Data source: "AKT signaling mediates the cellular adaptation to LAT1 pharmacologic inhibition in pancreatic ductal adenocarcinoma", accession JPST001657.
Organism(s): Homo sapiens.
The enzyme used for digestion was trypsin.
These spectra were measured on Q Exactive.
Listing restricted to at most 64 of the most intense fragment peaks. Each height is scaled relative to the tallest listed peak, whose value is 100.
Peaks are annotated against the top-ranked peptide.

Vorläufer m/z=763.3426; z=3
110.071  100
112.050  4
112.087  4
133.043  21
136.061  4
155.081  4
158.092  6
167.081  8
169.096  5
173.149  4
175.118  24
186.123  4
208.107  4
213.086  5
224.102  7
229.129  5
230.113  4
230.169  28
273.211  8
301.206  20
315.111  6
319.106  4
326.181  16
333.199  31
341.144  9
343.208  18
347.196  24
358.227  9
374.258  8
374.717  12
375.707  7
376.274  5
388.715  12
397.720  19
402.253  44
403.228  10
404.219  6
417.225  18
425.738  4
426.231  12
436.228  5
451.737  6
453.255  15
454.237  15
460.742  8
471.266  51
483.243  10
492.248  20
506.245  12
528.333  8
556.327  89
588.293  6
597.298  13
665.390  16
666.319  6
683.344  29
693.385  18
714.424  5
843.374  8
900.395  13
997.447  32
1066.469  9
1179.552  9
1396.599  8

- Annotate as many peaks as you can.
  immonium H 110.071; immonium R-NH3 112.087; immonium C(cam) 133.043; int(PG) 155.081; y1-NH3 158.092; int(PA) 169.096; y1 175.118; int(PD) 213.086; y2-NH3 229.129; cleaved tag 230.169; a1 273.211; b1 301.206; int(PGC(cam)) 315.111; int(TGC(cam)) 319.106; y3-NH3 326.181; int(PDQ) 341.144; y3 343.208; b5^2 347.196; a2 374.258; b6-H2O^2 388.715; b6^2 397.720; b2 402.253; b7-H2O^2 417.225; b7^2 426.231; y4-H2O 453.255; y4-NH3 454.237; y4 471.266; b8^2 506.245; a4 528.333; b4 556.327; b10-H3PO4^2 597.298; a5 665.390; y6-NH3 666.319; y6 683.344; b5 693.385; y7 843.374; y8 900.395; y9 997.447; y10-H3PO4 1066.469; y11-H3PO4 1179.552; y13-H3PO4 1396.599

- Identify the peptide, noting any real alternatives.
  (tmt)-ATPGHTGC(cam)LS(ph)PGC(cam)PDQPAR, probability 0.99